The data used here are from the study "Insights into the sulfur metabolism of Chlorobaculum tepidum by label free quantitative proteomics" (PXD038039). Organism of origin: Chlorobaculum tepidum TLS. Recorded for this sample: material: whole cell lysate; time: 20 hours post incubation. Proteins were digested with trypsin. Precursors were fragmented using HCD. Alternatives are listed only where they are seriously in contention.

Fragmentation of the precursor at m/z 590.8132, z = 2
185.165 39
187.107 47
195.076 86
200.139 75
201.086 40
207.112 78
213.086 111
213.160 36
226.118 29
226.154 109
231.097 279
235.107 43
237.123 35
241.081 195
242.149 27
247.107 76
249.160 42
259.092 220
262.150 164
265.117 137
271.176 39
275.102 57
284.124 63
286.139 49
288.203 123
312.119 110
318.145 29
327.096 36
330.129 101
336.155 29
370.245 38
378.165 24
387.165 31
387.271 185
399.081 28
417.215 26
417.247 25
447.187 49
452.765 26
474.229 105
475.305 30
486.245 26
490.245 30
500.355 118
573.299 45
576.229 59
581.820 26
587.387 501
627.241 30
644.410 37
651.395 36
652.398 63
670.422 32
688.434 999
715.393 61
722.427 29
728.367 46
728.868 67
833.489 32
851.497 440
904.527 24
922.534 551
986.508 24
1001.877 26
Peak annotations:
y2+ +LR	288.20
y3+ +V	387.27
y4+ +I	500.36
y5+ +S	587.39
y6+ +T	688.43
y7+ +Y	851.50
y8+ +A	922.53
b2+ +EE	259.09
b3+ +A	330.13
y2-NH3+	271.18
y3-NH3+	370.25
y6-H2O+	670.42
y7-H2O+	833.49
y7-H2O++	417.25
y8-H2O+	904.53
y8-H2O++	452.77
b2-H2O+	241.08
b3-H2O+	312.12
b5-H2O+	576.23
a2+	231.10
int IV-CO	185.17
int EA	201.09
int AY-CO	207.11
int IV	213.16
int AY	235.11
int YT-CO	237.12
int YT-H2O	247.11
int YT	265.12
int AYT-H2O	318.15
int AYT	336.16
Rank 1: EEAYTSIVLR, almost certain
PTMs: none; Precursor mass error: -1.4 ppm; Bonds covered: 7 of 9; Order not fixed by the main ion series: L9-R10